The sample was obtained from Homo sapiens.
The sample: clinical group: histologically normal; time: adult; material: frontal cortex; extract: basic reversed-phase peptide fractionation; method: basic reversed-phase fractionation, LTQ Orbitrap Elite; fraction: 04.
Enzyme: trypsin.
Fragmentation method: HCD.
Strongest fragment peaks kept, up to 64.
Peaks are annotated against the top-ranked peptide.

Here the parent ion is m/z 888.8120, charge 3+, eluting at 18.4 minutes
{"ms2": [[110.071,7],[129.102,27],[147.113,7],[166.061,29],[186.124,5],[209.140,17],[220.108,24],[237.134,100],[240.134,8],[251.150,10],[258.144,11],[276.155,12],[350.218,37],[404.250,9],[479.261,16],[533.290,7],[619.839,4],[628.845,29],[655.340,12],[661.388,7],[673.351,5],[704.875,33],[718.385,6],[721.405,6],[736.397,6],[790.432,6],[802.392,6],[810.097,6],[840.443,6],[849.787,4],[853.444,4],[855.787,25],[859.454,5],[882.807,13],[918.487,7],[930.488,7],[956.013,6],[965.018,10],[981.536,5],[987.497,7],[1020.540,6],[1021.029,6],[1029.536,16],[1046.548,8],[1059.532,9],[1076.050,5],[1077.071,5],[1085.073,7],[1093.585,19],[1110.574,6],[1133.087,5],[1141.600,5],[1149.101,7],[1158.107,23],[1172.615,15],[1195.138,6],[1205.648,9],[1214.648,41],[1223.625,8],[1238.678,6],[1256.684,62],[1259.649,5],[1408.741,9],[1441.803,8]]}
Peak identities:
y1 +K	147.11
y2 +E	276.16
y3 +K	404.25
y4 +E	533.29
y5 +K	661.39
y6 +E	790.43
y7 +Q	918.49
y8 +Q	1046.55
y10 +PL	1256.68
y10(2+)	628.85
y12 +GK	1441.80
y12(2+)	721.41
y16(2+)	965.02
y17(2+) +E	1029.54
y18(2+) +K	1093.59
y19(2+) +E	1158.11
y20(2+) +L	1214.65
y20(3+)	810.10
y21(3+) +H	855.79
b2 +VH	237.13
b3 +L	350.22
b4 +E	479.26
b4(2+)	240.13
b6 +KE	736.40
b10	1223.63
b12 +GK	1408.74
b12(2+)	704.88
b20(2+)	1195.14
b21(2+) +E	1259.65
y1-H2O	129.10
y2-H2O	258.14
y10-H2O	1238.68
y10-H2O(2+)	619.84
y16-H2O(2+)	956.01
y17-H2O(2+)	1020.54
y17-NH3(2+)	1021.03
y18-NH3(2+)	1085.07
y19-H2O(2+)	1149.10
y20-H2O(2+)	1205.65
b6-H2O	718.39
a2	209.14
precursor-H2O(3+)	882.81
internal GK	186.12
internal HL	251.15
imm(H)	110.07
Candidate sequences:
- VHLEKETKEEGKPLQQEKEKEK - 0.99
Chemical formula: C115H194N32O40 | Calculated mass: 2663.4130 Da | Matched intensity: 81% | Bond coverage: 16 of 21 | Protein match: Neurofilament medium polypeptide (NEFM, P07197) | Protein's organism: Homo sapiens | Order not fixed by the main ion series: T7-E10, G11-K12, P13-L14